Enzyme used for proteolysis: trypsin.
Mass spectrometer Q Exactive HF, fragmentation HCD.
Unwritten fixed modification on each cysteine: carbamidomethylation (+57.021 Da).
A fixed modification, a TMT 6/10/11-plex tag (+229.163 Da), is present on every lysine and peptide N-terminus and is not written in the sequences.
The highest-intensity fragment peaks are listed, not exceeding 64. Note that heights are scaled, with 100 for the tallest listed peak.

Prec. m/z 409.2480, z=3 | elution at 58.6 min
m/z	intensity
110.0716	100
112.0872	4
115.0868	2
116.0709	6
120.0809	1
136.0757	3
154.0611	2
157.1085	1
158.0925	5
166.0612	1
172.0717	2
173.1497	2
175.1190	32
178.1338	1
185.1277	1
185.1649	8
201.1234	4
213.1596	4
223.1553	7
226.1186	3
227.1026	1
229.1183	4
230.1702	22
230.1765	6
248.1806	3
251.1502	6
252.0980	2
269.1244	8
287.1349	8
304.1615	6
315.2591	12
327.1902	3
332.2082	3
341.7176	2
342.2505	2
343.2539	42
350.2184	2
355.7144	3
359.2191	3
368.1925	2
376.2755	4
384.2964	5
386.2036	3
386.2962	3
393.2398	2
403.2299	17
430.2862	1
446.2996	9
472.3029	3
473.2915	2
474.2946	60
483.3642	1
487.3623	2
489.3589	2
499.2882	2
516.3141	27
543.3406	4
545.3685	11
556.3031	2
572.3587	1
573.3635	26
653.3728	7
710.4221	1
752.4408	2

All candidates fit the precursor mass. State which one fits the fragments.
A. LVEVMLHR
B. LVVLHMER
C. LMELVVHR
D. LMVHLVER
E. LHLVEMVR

D: LMVHLVER. Totals of matched b and y ions: 3 for A, 3 for B, 4 for C, 12 for D and 2 for E.

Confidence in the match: 99%
Assignments: imm H at 110.07 | imm R-NH3 at 112.09 | y1-H2O at 157.11 | y1-NH3 at 158.09 | y1 at 175.12 | internal LV-CO at 185.16 | internal VE-CO at 201.12 | internal LV at 213.16 | internal HL-CO at 223.16 | internal VE at 229.12 | cleaved tag at 230.17 | internal HL at 251.15 | y2-NH3 at 287.13 | y2 at 304.16 | a1 at 315.26 | y5^2+ at 327.19 | b1 at 343.25 | internal VHL at 350.22 | b4^2+ at 355.71 | y3-NH3 at 386.20 | y3 at 403.23 | a2 at 446.30 | b2 at 474.29 | y4-NH3 at 499.29 | y4 at 516.31 | a3 at 545.37 | b3 at 573.36 | y5 at 653.37 | b4 at 710.42 | y6 at 752.44